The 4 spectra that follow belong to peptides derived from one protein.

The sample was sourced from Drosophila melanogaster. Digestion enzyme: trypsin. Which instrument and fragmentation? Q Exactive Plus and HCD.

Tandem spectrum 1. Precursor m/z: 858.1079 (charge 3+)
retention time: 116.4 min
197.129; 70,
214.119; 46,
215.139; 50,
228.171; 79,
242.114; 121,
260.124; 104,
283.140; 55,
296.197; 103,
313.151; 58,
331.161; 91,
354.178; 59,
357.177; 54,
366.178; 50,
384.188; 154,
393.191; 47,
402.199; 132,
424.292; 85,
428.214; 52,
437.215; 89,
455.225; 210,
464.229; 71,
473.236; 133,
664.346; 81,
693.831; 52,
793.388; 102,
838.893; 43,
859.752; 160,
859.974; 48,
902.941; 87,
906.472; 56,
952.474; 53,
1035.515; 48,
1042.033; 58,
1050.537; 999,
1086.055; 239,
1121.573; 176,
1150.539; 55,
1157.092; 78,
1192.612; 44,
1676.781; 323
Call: TSAAAAPVVKPQTAEDELETVASMR
Conf.: firm, 99%
Alternative assignments: nothing close
Interpreted peaks: 1050.537: y(19) 2+ | 1676.781: y(15) | 1086.055: y(20) 2+ | 455.225: b(6)-H2O | 1121.573: y(21) 2+ | 384.188: b(5)-H2O | 473.236: b(6) | 402.199: b(5) | 242.114: b(3)-H2O | 260.124: b(3) | 296.197: PVV internal | 793.388: y(7) | 331.161: b(4) | 902.941: y(16) 2+ | 424.292: PVVK internal | 664.346: y(6) | 228.171: VK internal | 1157.092: y(22) 2+ | 464.229: y(4) | 197.129: PV internal | 313.151: b(4)-H2O | 906.472: y(8) | 1150.539: y(10) | 952.474: y(17) 2+ | 1035.515: y(9) | 393.191: y(3) | 214.119: AAA internal | 1192.612: y(23) 2+ | 838.893: y(15) 2+

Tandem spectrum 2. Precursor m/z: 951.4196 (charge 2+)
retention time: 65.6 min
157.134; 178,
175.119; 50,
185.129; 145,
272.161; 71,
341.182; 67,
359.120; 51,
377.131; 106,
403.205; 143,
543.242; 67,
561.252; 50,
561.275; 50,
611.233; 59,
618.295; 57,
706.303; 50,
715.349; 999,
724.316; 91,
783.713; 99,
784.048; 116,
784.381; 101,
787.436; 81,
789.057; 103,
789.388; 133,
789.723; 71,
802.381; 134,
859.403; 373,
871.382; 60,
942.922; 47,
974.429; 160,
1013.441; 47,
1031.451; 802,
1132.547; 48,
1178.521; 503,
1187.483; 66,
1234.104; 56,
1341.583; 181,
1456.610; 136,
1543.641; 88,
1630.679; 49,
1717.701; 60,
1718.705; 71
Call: AISSSDYFGDGSPGGTGGNR
Conf.: firm, 99%
Alternative assignments: nothing close
Interpreted peaks: 715.349: y(8) | 1031.451: y(12) | 1178.521: y(13) | 859.403: y(10) | 157.134: a(2) | 974.429: y(11) | 185.129: b(2) | 403.205: y(4) | 1456.610: y(15) | 802.381: y(9) | 377.131: SSSD internal | 724.316: b(7) | 1543.641: y(16) | 1718.705: y(18) iso1 | 272.161: b(3) | 341.182: b(4)-H2O | 543.242: b(6)-H2O | 1187.483: b(12) | 1717.701: y(18) | 871.382: b(8) | 618.295: y(7) | 175.119: y(1) | 706.303: b(7)-H2O | 561.275: y(6) | 561.252: b(6) | 1630.679: y(17) | 1013.441: y(12)-H2O

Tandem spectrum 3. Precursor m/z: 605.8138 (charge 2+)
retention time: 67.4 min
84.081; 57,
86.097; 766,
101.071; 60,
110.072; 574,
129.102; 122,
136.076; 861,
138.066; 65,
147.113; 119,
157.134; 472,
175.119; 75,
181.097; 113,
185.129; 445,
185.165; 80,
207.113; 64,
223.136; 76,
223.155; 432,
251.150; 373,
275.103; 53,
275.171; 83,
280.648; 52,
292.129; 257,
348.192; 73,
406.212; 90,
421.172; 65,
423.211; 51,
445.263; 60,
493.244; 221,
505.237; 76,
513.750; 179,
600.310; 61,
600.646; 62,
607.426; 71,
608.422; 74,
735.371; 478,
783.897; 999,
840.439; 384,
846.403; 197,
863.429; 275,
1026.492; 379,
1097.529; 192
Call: LAYQELSMQK
Conf.: firm, 99%
Alternative assignments: nothing close
Interpreted peaks: 136.076: immonium Y | 86.097: immonium L/I | 735.371: y(6) | 157.134: a(2) | 185.129: b(2) | 1026.492: y(8) | 863.429: y(7) | 292.129: YQ internal | 493.244: y(4) | 846.403: y(7)-NH3 | 1097.529: y(9) | 513.750: y(8) 2+ | 129.102: y(1)-H2O | 147.113: y(1) | 406.212: y(3) | 275.171: y(2) | 505.237: y(8)-NH3 2+ | 348.192: b(3) | 421.172: YQE internal | 101.071: immonium Q | 84.081: immonium K-NH3 | 423.211: y(7)-H2O 2+

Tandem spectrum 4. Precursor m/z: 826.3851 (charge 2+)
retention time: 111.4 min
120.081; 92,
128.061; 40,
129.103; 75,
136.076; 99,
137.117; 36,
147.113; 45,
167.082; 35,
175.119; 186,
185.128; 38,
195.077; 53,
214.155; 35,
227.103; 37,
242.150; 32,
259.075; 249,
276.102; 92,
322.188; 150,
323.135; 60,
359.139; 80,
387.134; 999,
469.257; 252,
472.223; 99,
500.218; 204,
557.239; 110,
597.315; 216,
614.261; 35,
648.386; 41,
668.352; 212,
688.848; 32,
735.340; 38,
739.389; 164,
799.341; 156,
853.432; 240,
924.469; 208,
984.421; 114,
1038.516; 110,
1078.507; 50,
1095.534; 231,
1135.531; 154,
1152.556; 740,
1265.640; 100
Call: [-17.0265]-QM[+15.9949]QLGGNANAAQFFR
Conf.: firm, 99%
Alternative assignments: nothing close
Interpreted peaks: 387.134: b(3) | 1152.556: y(11) | 469.257: y(3) | 259.075: b(2) | 853.432: y(7) | 1095.534: y(10) | 597.315: y(4) | 668.352: y(5) | 924.469: y(8) | 500.218: b(4) | 175.119: y(1) | 739.389: y(6) | 799.341: b(8) | 1135.531: y(11)-NH3 | 322.188: y(2) | 984.421: b(10) | 1038.516: y(9) | 557.239: b(5) | 1265.640: y(12) | 472.223: a(4) | 276.102: M[+15.9949]Q internal | 120.081: immonium F | 359.139: a(3) | 323.135: b(3)-CH4SO | 195.077: b(2)-CH4SO | 1078.507: y(10)-NH3 | 735.340: b(8)-CH4SO | 214.155: QL-CO internal | 614.261: b(6) | 242.150: QL internal

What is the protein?
ADP-ribosylation factor GTPase activating protein 3, isoform H (ArfGAP3, A8JNX0).

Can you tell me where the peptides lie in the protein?
QMQLGGNANAAQFFR (82-96), TSAAAAPVVKPQTAEDELETVASMR (257-281), LAYQELSMQK (282-291), AISSSDYFGDGSPGGTGGNR (486-505).

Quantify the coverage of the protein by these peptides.
covered=70; length=553 residues; coverage=13%